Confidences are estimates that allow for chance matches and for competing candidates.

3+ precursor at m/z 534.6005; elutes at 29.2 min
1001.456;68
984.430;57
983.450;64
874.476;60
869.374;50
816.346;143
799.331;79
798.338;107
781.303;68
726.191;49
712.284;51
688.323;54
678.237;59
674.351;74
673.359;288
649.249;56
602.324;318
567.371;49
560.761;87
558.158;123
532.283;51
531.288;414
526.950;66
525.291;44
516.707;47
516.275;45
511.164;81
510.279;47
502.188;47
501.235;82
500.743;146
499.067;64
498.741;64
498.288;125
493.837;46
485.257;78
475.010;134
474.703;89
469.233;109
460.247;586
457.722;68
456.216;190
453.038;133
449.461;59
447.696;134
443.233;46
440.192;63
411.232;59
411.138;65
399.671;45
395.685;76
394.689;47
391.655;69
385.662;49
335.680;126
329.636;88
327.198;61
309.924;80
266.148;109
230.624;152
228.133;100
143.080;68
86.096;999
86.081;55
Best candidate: INNSDNASIAAAPSTR (highly likely)
Modified residues: none
Theoretical neutral mass: 1600.7805 Da
Explained intensity: 45%
Bond coverage: 6 of 15
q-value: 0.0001
Source protein: ABC-type dipeptide/oligopeptide/nickel transport system, substrate binding protein (dppA, I3R7C1)
Position in protein: 288-303
Taxon: Haloferax mediterranei
Measured neutral mass: 1600.780 Da
Residues whose order the peaks leave open: I1-N2, N3-S8, P13-R16
Explained peaks:
1001.456;68 "unknown"
984.430;57 "unknown"
983.450;64 "b10-NH3"
874.476;60 "unknown"
869.374;50 "unknown"
816.346;143 "b8"
799.331;79 "unknown"
798.338;107 "b8-H2O"
781.303;68 "unknown"
726.191;49 "unknown"
712.284;51 "b7-NH3"
688.323;54 "unknown"
678.237;59 "unknown"
674.351;74 "unknown"
673.359;288 "y7"
649.249;56 "unknown"
602.324;318 "y6"
567.371;49 "unknown"
560.761;87 "unknown"
558.158;123 "unknown"
532.283;51 "unknown"
531.288;414 "y5"
526.950;66 "unknown"
525.291;44 "unknown"
516.707;47 "unknown"
516.275;45 "unknown"
511.164;81 "unknown"
510.279;47 "unknown"
502.188;47 "unknown"
501.235;82 "unknown"
500.743;146 "unknown"
499.067;64 "unknown"
498.741;64 "unknown"
498.288;125 "unknown"
493.837;46 "unknown"
485.257;78 "unknown"
475.010;134 "unknown"
474.703;89 "unknown"
469.233;109 "unknown"
460.247;586 "y4"
457.722;68 "unknown"
456.216;190 "unknown"
453.038;133 "unknown"
449.461;59 "unknown"
447.696;134 "unknown"
443.233;46 "unknown"
440.192;63 "unknown"
411.232;59 "unknown"
411.138;65 "unknown"
399.671;45 "unknown"
395.685;76 "unknown"
394.689;47 "unknown"
391.655;69 "unknown"
385.662;49 "unknown"
335.680;126 "unknown"
329.636;88 "unknown"
327.198;61 "unknown"
309.924;80 "unknown"
266.148;109 "y5^2+"
230.624;152 "unknown"
228.133;100 "b2"
143.080;68 "AA internal"
86.096;999 "immonium L/I"
86.081;55 "unknown"

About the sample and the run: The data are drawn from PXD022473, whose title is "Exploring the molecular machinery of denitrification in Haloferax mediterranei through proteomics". Taxonomy: Haloferax mediterranei ATCC 33500. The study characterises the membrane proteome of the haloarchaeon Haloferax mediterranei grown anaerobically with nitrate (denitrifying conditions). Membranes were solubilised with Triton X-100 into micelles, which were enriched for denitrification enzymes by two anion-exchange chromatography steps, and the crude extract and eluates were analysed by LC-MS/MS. Sample conditions: strain: R-4 (ATCC 33500); material: membrane fraction (detergent micelles); genotype: wild type; treatment: anaerobic with 50 mM nitrate (denitrifying); time: 6 days anaerobic incubation; medium: 20% salt water with 0.5% yeast extract; extract: Triton X-100 solubilised membrane proteins; method: reversed-phase peptide LC, positive ESI QTOF, Auto MS/MS. Digested with trypsin. MS2 fragmentation method: CID.